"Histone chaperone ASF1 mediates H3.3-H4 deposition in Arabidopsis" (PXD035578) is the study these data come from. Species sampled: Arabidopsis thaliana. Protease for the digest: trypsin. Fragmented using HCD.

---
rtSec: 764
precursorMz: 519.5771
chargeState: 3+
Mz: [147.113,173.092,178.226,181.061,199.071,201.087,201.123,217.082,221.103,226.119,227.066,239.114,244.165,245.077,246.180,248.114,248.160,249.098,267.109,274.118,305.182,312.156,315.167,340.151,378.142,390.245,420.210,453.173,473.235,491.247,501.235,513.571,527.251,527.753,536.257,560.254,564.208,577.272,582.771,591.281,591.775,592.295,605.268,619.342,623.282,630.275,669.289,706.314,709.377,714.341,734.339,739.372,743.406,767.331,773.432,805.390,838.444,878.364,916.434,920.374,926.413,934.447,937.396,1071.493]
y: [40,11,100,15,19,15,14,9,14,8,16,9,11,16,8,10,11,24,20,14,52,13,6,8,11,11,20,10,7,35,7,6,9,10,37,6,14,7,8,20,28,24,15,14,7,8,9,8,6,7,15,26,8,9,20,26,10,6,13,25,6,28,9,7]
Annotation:
| m/z | ion |
|---|---|
| 305.182 | y3+ |
| 147.113 | y1+ |
| 536.257 | y10++ |
| 491.247 | y5+ |
| 934.447 | y9+ |
| 591.775 | y11-NH3++ |
| 920.374 | b8-H2O+ |
| 249.098 | int(HE-H2O) |
| 267.109 | int(HE) |
| 420.210 | y4+ |
| 591.281 | y11-H2O++ |
| 245.077 | b2+ |
| 227.066 | b2-H2O+ |
| 201.087 | int(EA) |
| 605.268 | b5-H2O+ |
| 619.342 | y6+ |
| 916.434 | y9-H2O+ |
| 248.160 | y2+ |
| 173.092 | int(EA-CO) |
| 527.753 | y10-H2O++ M+1 |
| 453.173 | int(HEAD) |
| 239.114 | int(HE-CO) |
| 527.251 | y10-H2O++ |
| 217.082 | a2+ |
| 340.151 | b3-H2O+ |
| 473.235 | y5-H2O+ |
| 714.341 | y13++ |
| 623.282 | b5+ |
| 315.167 | int(ADK) |
| 560.254 | b10-H2O++ |
| 513.571 | precursor-H2O+++ |
First choice: EDIQHEADKAN[+0.9840]GTK (0.99)
Mods: deamidation on N11; Formula: C63H101N19O27; Share of listed intensity explained: 53%; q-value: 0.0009; Observed mass: 1555.709 Da